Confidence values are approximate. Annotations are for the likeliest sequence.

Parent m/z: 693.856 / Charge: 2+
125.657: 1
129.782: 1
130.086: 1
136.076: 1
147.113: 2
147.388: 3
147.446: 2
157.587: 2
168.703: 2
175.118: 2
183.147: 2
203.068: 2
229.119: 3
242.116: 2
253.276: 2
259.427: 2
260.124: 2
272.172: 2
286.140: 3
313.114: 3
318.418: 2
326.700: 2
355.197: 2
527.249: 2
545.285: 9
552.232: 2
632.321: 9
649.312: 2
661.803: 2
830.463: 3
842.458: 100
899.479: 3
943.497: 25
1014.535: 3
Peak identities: 175.118 y1 +R, 545.285 y4 +PC(cam)L, 632.321 y5 +S, 842.458 y7 +PL, 943.497 y8 +T, 1014.535 y9 +A, 286.140 b3 +LGD, 527.249 b6-H2O, 260.124 int. SAT
Best candidate: LGDSATPLSPC(cam)LR
Conf.: near certain, 99%
Formula: C58H99N17O20S
Matched intensity: 75%
Bond coverage: 7 of 12
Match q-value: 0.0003
Taxon: Trichoplusia ni
Order not fixed by the main ion series: L1-D3, P7-L8, P10-L12

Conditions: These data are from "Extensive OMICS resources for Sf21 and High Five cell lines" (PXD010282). The study's record names Spodoptera frugiperda and Trichoplusia ni. The sample: strain: High Five; material: cells; extract: tryptic peptides, high pH reversed-phase prefractionated; method: MaxQuant Andromeda peak list, HCD FTMS. Proteins were subjected to digestion with trypsin. Fragment peaks have been charge-reduced to 1+ wherever their charge could be determined.